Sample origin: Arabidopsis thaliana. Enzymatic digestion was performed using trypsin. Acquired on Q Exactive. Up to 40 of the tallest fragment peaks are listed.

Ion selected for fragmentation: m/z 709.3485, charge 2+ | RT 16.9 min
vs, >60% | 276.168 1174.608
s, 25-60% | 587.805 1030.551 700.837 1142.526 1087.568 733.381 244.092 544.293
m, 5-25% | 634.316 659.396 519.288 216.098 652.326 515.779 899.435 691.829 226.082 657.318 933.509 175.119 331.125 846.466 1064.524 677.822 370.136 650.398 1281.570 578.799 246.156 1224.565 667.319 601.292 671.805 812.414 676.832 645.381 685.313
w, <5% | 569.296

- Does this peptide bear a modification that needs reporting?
  The answer is no.

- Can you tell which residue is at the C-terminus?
  Arginine, written R.

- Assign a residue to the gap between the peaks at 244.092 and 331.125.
  The spacing of 87.033 matches serine (S), whose residue mass is 87.032.

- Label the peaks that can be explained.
  175.12 is y1; 216.10 is a2; 226.08 is b2-H2O; 244.09 is b2; 276.17 is y2; 331.13 is b3; 370.14 is b4-H2O; 515.78 is y9++; 519.29 is y4; 544.29 is y10++; 578.80 is y11-H2O++; 587.81 is y11++; 634.32 is y5; 652.33 is y12++; 657.32 is a7; 685.31 is b7; 700.84 is prec-NH3++; 733.38 is y6; 846.47 is y7; 1030.55 is y9; 1087.57 is y10; 1142.53 is b11; 1174.61 is y11

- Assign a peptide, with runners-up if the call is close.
  - NESGPSIVDKDTR	high

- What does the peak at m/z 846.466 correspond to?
  Peak at m/z 846.466, assigned y7: the last 7 residues (IVDKDTR), charge 1+.

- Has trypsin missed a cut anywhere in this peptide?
  The peptide has 1, after K10.